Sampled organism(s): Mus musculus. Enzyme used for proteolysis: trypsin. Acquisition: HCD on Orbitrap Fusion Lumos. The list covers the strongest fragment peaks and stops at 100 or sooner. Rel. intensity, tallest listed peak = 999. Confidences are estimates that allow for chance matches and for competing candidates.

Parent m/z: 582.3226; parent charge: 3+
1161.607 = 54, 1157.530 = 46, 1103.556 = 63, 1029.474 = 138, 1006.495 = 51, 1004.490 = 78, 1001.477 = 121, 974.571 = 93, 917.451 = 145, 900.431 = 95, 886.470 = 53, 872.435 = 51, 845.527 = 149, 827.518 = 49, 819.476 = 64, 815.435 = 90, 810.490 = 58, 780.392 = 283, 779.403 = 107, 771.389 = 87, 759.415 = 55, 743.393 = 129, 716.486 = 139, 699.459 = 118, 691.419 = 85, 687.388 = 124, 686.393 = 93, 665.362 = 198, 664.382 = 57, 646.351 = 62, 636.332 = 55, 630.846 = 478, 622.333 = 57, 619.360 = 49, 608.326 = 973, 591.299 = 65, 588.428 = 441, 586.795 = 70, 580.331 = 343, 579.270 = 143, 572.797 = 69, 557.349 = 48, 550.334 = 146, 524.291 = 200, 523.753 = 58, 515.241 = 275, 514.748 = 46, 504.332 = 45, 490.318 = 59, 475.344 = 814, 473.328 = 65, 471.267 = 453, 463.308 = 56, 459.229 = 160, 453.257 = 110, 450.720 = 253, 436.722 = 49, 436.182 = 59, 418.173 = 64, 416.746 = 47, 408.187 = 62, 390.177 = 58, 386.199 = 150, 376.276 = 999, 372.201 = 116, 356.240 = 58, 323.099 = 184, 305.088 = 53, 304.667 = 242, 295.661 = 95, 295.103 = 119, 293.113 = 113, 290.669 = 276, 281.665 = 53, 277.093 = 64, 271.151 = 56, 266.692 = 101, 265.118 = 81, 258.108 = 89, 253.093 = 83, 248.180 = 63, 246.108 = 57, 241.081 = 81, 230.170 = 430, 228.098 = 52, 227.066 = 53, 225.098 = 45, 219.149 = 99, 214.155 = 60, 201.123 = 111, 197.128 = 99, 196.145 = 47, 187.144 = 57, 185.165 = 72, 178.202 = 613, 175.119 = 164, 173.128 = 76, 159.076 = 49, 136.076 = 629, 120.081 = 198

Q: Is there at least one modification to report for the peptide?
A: Yes. On the peptide: a TMT 6/10/11-plex tag on K12.

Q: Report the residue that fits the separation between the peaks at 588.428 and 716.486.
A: The gap comes to 128.058. The residue that fits is glutamine (Q), residue mass 128.059.

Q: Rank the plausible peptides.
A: RNISHYEEQLVK[+229.1629] [almost certain]

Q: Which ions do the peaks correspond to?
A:
imm(Y)	136.08
int(IS-CO)	173.13
int(IS)	201.12
int(SH)	225.10
intact tag	230.17
int(EQ)	258.11
int(YE-CO)	265.12
b2	271.15
int(YE)	293.11
b5-H2O++	295.66
b5++	304.67
a3	356.24
y1	376.28
b6++	386.20
b7++	450.72
b4-H2O	453.26
b4	471.27
y2	475.34
b8++	515.24
b9++	579.27
a5	580.33
y3	588.43
b5-NH3	591.30
b5	608.33
y4-NH3	699.46
y4	716.49
a6	743.39
b6	771.39
y5-H2O	827.52
y5	845.53
a7	872.44
b7	900.43
y6	974.57
a8	1001.48
b8	1029.47
b9	1157.53

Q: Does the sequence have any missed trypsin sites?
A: No cut occurred after R1, so the count is 1.

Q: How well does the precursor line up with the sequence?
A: The calculated m/z comes out at 582.3230, for an error of -0.6 ppm.